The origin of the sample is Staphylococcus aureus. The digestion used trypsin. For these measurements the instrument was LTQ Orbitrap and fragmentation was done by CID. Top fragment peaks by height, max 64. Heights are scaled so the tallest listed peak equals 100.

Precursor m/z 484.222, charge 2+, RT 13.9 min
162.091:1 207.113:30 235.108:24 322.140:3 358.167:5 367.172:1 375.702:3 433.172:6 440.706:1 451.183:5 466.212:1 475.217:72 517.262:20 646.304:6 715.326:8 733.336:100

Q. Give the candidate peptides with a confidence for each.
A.
1. SFSEPDASK [firm, 99%]

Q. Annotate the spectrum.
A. 517.26 -> y5, 646.30 -> y6, 733.34 -> y7, 367.17 -> y7++, 440.71 -> y8++, 235.11 -> b2, 322.14 -> b3, 451.18 -> b4, 715.33 -> y7-H2O, 358.17 -> y7-H2O++, 433.17 -> b4-H2O, 207.11 -> a2, 475.22 -> p-H2O++